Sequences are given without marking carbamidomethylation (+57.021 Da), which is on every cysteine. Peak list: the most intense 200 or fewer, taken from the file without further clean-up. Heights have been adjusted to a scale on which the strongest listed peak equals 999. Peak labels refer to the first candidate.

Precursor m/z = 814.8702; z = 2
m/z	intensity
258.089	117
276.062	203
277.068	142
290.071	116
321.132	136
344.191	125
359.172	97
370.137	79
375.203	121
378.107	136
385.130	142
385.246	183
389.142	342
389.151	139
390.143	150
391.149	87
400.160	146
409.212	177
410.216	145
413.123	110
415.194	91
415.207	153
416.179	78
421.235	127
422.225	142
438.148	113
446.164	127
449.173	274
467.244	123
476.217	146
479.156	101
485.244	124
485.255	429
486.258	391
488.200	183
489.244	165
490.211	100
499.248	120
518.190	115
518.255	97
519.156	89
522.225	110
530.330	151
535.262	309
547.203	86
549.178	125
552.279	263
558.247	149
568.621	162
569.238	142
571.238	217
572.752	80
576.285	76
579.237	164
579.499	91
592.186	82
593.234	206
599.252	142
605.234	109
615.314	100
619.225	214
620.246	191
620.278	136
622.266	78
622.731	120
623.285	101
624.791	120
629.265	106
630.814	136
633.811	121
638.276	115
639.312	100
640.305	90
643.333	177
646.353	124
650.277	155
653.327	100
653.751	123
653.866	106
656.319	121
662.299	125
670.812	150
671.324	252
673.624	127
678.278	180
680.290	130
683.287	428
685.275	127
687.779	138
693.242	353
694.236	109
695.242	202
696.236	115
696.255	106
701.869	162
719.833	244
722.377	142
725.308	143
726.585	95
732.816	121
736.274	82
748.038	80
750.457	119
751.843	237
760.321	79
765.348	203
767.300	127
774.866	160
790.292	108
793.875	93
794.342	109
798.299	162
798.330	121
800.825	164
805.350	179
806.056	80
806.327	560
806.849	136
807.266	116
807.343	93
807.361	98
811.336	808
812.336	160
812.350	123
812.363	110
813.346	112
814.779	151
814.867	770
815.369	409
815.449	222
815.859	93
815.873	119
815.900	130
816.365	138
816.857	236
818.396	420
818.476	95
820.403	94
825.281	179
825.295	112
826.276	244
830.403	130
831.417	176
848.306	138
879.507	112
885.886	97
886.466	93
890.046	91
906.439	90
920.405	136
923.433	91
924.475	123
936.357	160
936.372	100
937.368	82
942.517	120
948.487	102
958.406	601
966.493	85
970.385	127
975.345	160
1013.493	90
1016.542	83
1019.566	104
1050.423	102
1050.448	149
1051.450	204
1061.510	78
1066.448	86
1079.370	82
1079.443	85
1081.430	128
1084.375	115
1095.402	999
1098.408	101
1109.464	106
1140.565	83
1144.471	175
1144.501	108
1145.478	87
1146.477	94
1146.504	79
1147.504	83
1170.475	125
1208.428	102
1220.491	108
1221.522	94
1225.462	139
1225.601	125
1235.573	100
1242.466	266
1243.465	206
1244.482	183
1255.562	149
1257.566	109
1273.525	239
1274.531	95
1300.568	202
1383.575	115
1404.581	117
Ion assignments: y3 = 409.212, y4 = 569.238, y5 = 683.287, y6 = 811.336, y7 = 958.406, y8 = 1144.471, y8^2+ = 572.752, y9 = 1273.525, b4 = 485.255, b5 = 671.324, b6 = 818.396, b10 = 1383.575, b4-H2O = 467.244, b5-H2O = 653.327, a5 = 643.333, prec^2+ = 814.867, y6 isotope = 812.336, y6 2nd isotope = 813.346, prec^2+ isotope = 815.369, prec^2+ 2nd isotope = 815.873, y8 isotope = 1145.478, y8 2nd isotope = 1146.477, y9 isotope = 1274.531
Sequence: LLEEWFQNCYAR
Certainty: 0.99
Modifications: only the fixed ones; Calculated mass: 1627.7453 Da; Bonds covered: 8 of 11; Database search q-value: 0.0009; Precursor neutral mass: 1627.726 Da; Specificity: one end was not made by the enzyme; Order not shown by the fragments: L1-E3, A11-R12

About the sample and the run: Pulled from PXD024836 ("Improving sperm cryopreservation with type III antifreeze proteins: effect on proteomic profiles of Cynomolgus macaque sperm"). The sample: organism: Macaca fascicularis; material: sperm. The peptides result from digestion with trypsin. Acquired on timsTOF Pro.